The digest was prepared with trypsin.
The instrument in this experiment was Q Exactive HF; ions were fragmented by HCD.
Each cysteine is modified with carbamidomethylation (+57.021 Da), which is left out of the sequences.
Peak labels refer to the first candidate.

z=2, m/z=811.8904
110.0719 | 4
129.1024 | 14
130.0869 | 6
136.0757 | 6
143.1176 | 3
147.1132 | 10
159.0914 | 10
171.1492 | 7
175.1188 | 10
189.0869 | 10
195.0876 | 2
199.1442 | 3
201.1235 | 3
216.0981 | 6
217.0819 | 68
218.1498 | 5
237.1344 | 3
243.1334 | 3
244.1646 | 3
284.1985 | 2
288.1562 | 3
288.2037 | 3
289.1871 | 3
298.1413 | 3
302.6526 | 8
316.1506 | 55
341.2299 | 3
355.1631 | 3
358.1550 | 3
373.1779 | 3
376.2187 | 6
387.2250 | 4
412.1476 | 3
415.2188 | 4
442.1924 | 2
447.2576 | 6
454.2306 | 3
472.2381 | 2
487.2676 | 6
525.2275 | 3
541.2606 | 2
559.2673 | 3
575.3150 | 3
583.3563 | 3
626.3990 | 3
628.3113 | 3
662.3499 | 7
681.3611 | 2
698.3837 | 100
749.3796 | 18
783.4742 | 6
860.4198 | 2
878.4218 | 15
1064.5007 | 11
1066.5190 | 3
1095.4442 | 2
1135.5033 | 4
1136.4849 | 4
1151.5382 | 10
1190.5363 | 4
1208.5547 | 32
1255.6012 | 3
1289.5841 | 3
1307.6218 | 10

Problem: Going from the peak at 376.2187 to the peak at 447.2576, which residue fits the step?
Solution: The residue matching the gap of 71.0389 is alanine (A), residue mass 71.0371.

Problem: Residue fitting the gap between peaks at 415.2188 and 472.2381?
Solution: It works out to 57.0193, which fits glycine (G) (residue mass 57.0215).

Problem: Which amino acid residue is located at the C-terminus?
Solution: K (lysine).

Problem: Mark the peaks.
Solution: 129.1024 is y1-H2O, 130.0869 is y1-NH3, 147.1132 is y1, 159.0914 is immonium W, 171.1492 is int(VV-CO), 189.0869 is a2, 199.1442 is int(VV), 201.1235 is y2-NH3, 216.0981 is int(SQ), 217.0819 is b2, 218.1498 is y2, 288.1562 is a3, 289.1871 is y3, 298.1413 is b3-H2O, 316.1506 is b3, 376.2187 is y4, 387.2250 is a4, 415.2188 is b4, 447.2576 is y5, 454.2306 is b5-H2O, 472.2381 is b5, 541.2606 is b6-H2O, 559.2673 is b6, 575.3150 is y6, 662.3499 is y7, 749.3796 is y8, 878.4218 is y9, 1064.5007 is y10, 1151.5382 is y11, 1190.5363 is y12-H2O, 1208.5547 is y12, 1307.6218 is y13

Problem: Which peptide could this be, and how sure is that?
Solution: SEVVGSWESSQASAAK
Probability correct: 99%

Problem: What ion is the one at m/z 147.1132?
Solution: mz=147.1132; ion=y1; description=the last residue (K), charge 1+

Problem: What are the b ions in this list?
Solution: b2, b3, b4, b5 and b6.

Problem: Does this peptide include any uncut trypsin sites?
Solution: Missed cleavages: none.

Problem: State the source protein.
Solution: DUF3598 domain-containing protein (LOC100833038, I1HA69), residues 279 to 294.